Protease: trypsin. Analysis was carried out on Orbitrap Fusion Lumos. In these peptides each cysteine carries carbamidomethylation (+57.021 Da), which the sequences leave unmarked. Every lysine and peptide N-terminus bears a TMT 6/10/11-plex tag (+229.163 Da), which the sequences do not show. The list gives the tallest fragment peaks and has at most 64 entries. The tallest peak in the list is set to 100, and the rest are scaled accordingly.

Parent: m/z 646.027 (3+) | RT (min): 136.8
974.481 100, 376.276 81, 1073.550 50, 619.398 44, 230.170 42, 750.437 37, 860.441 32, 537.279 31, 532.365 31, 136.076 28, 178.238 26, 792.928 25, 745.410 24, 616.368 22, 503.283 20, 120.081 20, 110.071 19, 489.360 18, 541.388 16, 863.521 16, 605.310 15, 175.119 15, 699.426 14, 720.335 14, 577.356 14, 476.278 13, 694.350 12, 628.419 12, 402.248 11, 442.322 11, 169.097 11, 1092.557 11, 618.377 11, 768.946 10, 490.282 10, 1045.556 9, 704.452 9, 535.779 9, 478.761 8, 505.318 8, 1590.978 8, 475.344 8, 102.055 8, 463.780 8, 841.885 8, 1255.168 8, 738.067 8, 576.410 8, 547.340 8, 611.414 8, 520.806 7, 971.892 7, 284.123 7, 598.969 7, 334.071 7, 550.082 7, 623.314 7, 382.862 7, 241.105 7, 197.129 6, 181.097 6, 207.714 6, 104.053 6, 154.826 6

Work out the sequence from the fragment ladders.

The neutral mass is 1935.059 Da for the 3+ precursor at m/z 646.027.

For the y series, read from the C-terminus and start from water plus a proton (19.018):
y1 376.276: +357.258 = K(+229.16)
y2 475.344: +99.068 = V
y3 532.365: +57.021 = G
y4 619.398: +87.033 = S
y5 750.437: +131.039 = M
y6 863.521: +113.084 = L/I
From the last y ion up to MH+: 1072.55 = an unassigned stretch

With a proton (1.007) as the starting point, the b ladder from the N-terminus reads:
b2 503.283: +502.276 = a gap consistent with C(+57.02) + L/I, or S + W, after taking off the terminal +229.16
b3 616.368: +113.085 = L/I
b4 745.410: +129.042 = E
b5 860.441: +115.031 = D
b6 974.481: +114.040 = N
b7 1073.550: +99.069 = V

Putting the steps together: [502.276 Da]LEDNVLMSGVK. This is not a full sequence. L is written for L/I.

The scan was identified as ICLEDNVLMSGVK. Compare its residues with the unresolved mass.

[+229.1629]-IC[+57.0215] accounts for the 502.276 gap (calc. 502.278).
The peptide's calculated mass is 1935.058 Da.

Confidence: 99%
Annotated peaks: [(102.055, "E immonium"), (104.053, "M immonium"), (230.170, "whole tag"), (376.276, "y1"), (475.344, "y2"), (503.283, "b2"), (532.365, "y3"), (616.368, "b3"), (619.398, "y4"), (745.410, "b4"), (750.437, "y5"), (860.441, "b5"), (863.521, "y6"), (974.481, "b6"), (1045.556, "a7"), (1073.550, "b7")]